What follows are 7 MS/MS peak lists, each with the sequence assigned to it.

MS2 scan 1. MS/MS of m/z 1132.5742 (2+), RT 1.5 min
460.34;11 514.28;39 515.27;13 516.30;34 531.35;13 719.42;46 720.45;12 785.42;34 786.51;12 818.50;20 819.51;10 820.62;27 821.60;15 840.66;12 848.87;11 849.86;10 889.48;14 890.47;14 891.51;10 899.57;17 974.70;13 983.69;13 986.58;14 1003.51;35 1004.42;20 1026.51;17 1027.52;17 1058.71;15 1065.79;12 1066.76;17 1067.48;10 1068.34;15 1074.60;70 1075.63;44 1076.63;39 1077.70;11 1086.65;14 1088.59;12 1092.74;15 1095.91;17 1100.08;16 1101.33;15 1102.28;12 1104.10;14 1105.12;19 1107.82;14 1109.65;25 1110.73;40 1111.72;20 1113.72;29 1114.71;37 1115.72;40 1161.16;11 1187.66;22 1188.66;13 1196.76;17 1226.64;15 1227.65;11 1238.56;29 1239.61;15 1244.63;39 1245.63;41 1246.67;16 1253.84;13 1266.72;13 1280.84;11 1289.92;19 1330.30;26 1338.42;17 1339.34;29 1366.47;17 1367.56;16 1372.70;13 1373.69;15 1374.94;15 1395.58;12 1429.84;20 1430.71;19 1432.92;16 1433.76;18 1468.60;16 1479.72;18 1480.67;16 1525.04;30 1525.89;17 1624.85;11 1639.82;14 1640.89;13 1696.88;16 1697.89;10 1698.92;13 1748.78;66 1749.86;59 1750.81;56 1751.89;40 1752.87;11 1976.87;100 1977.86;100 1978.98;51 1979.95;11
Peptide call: IREDYLTFAEQLPGDLDIR
Confidence: very strong, 99%
Ion assignments: [(514.28, "b4"), (515.27, "b4 iso1"), (516.30, "y4"), (785.42, "y7"), (786.51, "y7 iso1"), (1026.51, "y9"), (1109.65, "b9"), (1226.64, "y11"), (1227.65, "y11 iso1"), (1238.56, "b10"), (1239.61, "b10 iso1"), (1373.69, "y12"), (1479.72, "b12"), (1480.67, "b12 iso1"), (1748.78, "b15"), (1749.86, "b15 iso1"), (1750.81, "y15"), (1751.89, "y15 iso1"), (1976.87, "b17"), (1977.86, "b17 iso1")]

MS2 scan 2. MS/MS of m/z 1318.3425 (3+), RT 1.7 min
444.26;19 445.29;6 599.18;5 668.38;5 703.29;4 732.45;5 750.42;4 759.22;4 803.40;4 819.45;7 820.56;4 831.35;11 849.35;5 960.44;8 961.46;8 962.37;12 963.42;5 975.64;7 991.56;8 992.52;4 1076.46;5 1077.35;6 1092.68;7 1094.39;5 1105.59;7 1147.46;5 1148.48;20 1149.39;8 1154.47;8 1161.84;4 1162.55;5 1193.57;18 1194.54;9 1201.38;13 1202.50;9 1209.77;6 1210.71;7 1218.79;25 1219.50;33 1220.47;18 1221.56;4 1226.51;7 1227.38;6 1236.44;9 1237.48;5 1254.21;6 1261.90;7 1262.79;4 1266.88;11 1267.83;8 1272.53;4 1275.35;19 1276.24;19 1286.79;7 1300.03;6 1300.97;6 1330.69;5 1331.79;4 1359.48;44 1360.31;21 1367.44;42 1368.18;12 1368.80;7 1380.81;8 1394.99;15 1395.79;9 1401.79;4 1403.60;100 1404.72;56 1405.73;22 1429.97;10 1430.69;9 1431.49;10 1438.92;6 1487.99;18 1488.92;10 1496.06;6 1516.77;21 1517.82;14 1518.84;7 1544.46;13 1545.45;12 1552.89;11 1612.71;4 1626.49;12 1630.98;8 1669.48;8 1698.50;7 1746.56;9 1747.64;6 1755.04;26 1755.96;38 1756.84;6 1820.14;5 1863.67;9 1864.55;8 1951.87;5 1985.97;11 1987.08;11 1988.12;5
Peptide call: QVSGDESYLDAAPLAELHAPAGMILPITTGDYVIPVTK
Confidence: very strong, 99%
Ion assignments: [(444.26, "y4"), (445.29, "y4 iso1"), (599.18, "b6-NH3"), (703.29, "b7"), (819.45, "y7"), (820.56, "y7 iso1"), (849.35, "b8-NH3"), (961.46, "b9-H2O"), (962.37, "b9-NH3"), (963.42, "b9-NH3 iso1"), (991.56, "y9"), (992.52, "y9 iso1"), (1076.46, "b10-H2O"), (1077.35, "b10-NH3"), (1092.68, "y10"), (1094.39, "b10"), (1147.46, "b11-H2O"), (1148.48, "b11-NH3"), (1149.39, "b11-NH3 iso1"), (1162.55, "b23²⁺"), (1193.57, "y11"), (1194.54, "y11 iso1"), (1218.79, "y23²⁺"), (1219.50, "b24²⁺ or b12-NH3"), (1236.44, "b12"), (1237.48, "b12 iso1"), (1254.21, "y24²⁺"), (1359.48, "y26²⁺"), (1380.81, "b27²⁺"), (1394.99, "y27²⁺"), (1403.60, "y13"), (1404.72, "y13 iso1"), (1430.69, "y28²⁺"), (1431.49, "b28²⁺"), (1487.99, "y29²⁺"), (1516.77, "y14"), (1517.82, "y14 iso1"), (1544.46, "y30²⁺"), (1669.48, "y32²⁺"), (1746.56, "b34-H2O²⁺"), (1863.67, "y36²⁺"), (1985.97, "y19"), (1987.08, "y19 iso1")]

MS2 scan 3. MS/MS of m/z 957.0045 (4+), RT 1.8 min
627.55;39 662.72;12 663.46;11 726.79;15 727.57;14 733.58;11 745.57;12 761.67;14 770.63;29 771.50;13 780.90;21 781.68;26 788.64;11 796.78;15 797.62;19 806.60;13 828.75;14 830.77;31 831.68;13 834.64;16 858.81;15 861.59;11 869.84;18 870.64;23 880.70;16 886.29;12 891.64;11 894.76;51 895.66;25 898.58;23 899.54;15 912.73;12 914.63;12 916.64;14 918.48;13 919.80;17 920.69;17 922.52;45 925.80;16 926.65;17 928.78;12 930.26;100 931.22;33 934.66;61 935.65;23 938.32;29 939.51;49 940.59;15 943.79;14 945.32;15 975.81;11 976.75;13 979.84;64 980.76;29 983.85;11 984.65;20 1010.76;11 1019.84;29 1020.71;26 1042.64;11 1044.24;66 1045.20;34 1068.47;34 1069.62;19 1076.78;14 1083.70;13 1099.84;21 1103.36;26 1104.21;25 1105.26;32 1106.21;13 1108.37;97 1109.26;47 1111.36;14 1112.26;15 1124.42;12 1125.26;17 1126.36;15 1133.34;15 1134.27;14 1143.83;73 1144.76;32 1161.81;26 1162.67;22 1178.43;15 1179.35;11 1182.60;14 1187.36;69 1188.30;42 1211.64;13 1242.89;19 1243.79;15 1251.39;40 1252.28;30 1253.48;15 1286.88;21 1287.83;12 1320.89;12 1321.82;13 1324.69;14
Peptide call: VAALHDQYGINAAQSAQEVAQVADIVFGAVKPGIM[+15.9949]VK
Confidence: very strong, 98%
Ion assignments: [(627.55, "b12²⁺"), (830.77, "y16²⁺"), (894.76, "y17²⁺"), (898.58, "b8"), (899.54, "b8 iso1"), (930.26, "y18²⁺"), (934.66, "b18²⁺"), (979.84, "y19²⁺"), (1044.24, "y20²⁺"), (1068.47, "b10"), (1069.62, "b10 iso1"), (1083.70, "b21²⁺"), (1108.37, "y21²⁺"), (1133.34, "b22²⁺"), (1143.83, "y22²⁺"), (1182.60, "b11"), (1187.36, "y23²⁺"), (1251.39, "y24²⁺"), (1286.88, "y25²⁺"), (1324.69, "b13")]

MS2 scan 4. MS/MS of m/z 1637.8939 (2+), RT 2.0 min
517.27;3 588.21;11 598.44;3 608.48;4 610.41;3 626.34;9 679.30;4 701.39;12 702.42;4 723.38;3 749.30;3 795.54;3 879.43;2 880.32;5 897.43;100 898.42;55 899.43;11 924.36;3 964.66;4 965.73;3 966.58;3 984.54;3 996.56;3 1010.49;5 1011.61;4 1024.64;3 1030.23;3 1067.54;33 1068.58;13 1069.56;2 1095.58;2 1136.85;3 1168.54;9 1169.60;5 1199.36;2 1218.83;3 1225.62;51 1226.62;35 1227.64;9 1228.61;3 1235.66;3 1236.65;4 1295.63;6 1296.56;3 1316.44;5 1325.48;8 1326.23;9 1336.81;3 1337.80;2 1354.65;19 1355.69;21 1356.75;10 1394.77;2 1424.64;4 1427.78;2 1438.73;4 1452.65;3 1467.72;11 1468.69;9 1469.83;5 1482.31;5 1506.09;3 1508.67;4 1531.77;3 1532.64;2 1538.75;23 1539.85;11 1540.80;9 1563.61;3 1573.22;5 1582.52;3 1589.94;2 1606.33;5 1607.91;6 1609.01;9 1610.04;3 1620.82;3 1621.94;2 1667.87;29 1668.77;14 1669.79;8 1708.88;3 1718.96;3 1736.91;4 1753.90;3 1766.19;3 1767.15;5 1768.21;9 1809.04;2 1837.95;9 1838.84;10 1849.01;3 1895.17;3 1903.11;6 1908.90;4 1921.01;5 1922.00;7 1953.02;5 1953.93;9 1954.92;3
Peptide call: IVTGVGVPQITAVSDAVEALEGTGIPVIADGGIR
Confidence: very strong, 99%
Ion assignments: [(517.27, "y5"), (588.21, "y6"), (626.34, "b7"), (701.39, "y7"), (702.42, "y7 iso1"), (723.38, "b8"), (879.43, "y9-H2O"), (880.32, "y9-NH3"), (897.43, "y9"), (898.42, "y9 iso1"), (964.66, "b10"), (1010.49, "y10"), (1011.61, "y10 iso1"), (1067.54, "y11"), (1068.58, "y11 iso1"), (1168.54, "y12"), (1169.60, "y12 iso1"), (1225.62, "y13"), (1226.62, "y13 iso1"), (1235.66, "b13"), (1354.65, "y14"), (1467.72, "y15"), (1468.69, "y15 iso1"), (1508.67, "b16"), (1531.77, "y32²⁺"), (1538.75, "y16"), (1539.85, "y16 iso1"), (1607.91, "b17"), (1667.87, "y17"), (1668.77, "y17 iso1"), (1708.88, "a18"), (1718.96, "b18-H2O"), (1736.91, "b18"), (1837.95, "y19"), (1838.84, "y19 iso1"), (1921.01, "b20"), (1922.00, "b20 iso1"), (1953.02, "y20")]

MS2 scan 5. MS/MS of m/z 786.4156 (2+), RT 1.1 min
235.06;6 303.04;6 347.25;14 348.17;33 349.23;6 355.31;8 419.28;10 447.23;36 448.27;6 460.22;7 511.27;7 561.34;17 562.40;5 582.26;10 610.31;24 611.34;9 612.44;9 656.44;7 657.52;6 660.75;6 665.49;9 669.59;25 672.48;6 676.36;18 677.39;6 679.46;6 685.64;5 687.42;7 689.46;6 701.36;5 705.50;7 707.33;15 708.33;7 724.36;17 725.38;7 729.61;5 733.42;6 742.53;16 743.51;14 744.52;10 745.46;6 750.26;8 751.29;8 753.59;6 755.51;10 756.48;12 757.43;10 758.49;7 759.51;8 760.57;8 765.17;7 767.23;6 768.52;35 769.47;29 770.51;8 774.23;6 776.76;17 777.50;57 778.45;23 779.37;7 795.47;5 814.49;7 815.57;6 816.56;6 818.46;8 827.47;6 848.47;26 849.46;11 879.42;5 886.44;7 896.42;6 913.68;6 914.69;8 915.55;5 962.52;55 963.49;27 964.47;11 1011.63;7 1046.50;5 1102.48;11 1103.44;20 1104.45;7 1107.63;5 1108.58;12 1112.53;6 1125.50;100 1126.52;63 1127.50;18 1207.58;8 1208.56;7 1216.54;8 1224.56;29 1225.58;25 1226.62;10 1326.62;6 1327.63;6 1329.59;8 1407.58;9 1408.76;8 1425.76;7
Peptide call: AYLVYNATDTLTVK
Confidence: very strong, 99%
Ion assignments: [(235.06, "b2"), (347.25, "y3"), (348.17, "b3"), (419.28, "a4"), (447.23, "b4"), (448.27, "b4 iso1"), (460.22, "y4"), (561.34, "y5"), (562.40, "y5 iso1"), (582.26, "a5"), (610.31, "b5"), (611.34, "b5 iso1"), (669.59, "y12²⁺"), (676.36, "y6"), (677.39, "y6 iso1"), (707.33, "b6-NH3"), (708.33, "b6-NH3 iso1"), (724.36, "b6"), (725.38, "b6 iso1"), (759.51, "y7-H2O"), (795.47, "b7"), (848.47, "y8"), (849.46, "y8 iso1"), (879.42, "b8-NH3"), (896.42, "b8"), (962.52, "y9"), (963.49, "y9 iso1"), (1107.63, "y10-H2O"), (1108.58, "y10-NH3"), (1112.53, "b10"), (1125.50, "y10"), (1126.52, "y10 iso1"), (1224.56, "y11"), (1326.62, "b12"), (1327.63, "b12 iso1"), (1425.76, "b13")]

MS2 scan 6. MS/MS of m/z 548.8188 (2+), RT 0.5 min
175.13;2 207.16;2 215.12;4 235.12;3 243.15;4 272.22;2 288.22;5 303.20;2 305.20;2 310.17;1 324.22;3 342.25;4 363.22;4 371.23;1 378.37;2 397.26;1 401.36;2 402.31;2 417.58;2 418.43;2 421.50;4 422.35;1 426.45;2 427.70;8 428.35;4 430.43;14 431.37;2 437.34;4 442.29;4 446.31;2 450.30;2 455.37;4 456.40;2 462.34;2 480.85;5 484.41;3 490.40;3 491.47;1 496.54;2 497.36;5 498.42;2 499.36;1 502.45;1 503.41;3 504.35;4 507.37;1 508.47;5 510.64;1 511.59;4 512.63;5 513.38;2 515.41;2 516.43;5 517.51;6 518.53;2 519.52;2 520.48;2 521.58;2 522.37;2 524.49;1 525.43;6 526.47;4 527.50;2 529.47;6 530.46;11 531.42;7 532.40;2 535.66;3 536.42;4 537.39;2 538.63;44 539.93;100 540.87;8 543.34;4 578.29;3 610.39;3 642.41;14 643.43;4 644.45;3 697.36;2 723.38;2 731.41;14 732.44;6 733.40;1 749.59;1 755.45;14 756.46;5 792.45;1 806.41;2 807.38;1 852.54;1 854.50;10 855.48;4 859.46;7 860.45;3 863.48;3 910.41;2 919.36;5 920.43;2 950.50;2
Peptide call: EIVLVTHASK
Confidence: very strong, 99%
Ion assignments: [(215.12, "a2"), (243.15, "b2"), (305.20, "y3"), (324.22, "b3-H2O"), (342.25, "b3"), (437.34, "b4-H2O"), (442.29, "y4"), (455.37, "b4"), (456.40, "b4 iso1"), (536.42, "b5-H2O"), (539.93, "p-H2O²⁺"), (543.34, "y5"), (642.41, "y6"), (643.43, "y6 iso1"), (755.45, "y7"), (756.46, "y7 iso1"), (854.50, "y8"), (855.48, "y8 iso1"), (863.48, "b8")]

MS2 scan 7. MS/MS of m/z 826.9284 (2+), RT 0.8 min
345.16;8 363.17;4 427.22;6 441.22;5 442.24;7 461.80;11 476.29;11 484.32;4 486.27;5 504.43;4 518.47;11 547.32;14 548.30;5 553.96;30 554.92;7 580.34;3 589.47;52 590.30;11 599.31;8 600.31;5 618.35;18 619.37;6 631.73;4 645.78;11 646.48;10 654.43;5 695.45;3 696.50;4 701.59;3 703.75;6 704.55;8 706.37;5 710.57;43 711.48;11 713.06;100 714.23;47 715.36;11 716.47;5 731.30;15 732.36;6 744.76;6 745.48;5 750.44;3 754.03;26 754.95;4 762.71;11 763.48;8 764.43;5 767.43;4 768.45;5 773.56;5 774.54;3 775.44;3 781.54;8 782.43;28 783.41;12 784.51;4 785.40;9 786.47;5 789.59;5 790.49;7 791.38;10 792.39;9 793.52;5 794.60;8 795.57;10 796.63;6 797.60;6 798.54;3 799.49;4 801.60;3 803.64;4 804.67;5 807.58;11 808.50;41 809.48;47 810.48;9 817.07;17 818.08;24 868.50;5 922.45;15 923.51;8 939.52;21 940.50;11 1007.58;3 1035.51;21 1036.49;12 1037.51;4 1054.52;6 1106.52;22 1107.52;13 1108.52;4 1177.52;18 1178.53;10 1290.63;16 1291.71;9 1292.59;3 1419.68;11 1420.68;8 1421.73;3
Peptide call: VEVRDDAHLAALESK
Confidence: very strong, 99%
Ion assignments: [(345.16, "y3-H2O"), (363.17, "y3"), (476.29, "y4"), (484.32, "b4"), (547.32, "y5"), (548.30, "y5 iso1"), (553.96, "b10²⁺"), (589.47, "b11²⁺"), (599.31, "b5"), (618.35, "y6"), (619.37, "y6 iso1"), (645.78, "b12²⁺"), (710.57, "b13²⁺"), (713.06, "y13²⁺"), (731.30, "y7"), (732.36, "y7 iso1"), (754.03, "b14²⁺"), (767.43, "b7-H2O"), (785.40, "b7"), (786.47, "b7 iso1"), (818.08, "p-H2O²⁺"), (868.50, "y8"), (922.45, "b8"), (923.51, "b8 iso1"), (939.52, "y9"), (940.50, "y9 iso1"), (1035.51, "b9"), (1054.52, "y10"), (1106.52, "b10"), (1107.52, "b10 iso1"), (1177.52, "b11"), (1178.53, "b11 iso1"), (1290.63, "b12"), (1291.71, "b12 iso1"), (1419.68, "b13"), (1420.68, "b13 iso1")]

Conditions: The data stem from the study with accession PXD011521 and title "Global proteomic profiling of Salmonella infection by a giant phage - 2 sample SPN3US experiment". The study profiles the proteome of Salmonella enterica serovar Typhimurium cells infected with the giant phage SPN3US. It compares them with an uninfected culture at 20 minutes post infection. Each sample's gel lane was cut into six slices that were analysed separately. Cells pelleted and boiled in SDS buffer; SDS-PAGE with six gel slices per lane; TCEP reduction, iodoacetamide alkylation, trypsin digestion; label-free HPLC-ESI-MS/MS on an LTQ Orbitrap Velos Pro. Proteolytic enzyme: trypsin. Data acquired on LTQ Orbitrap Velos. Fragment m/z values are accurate only to about 0.5.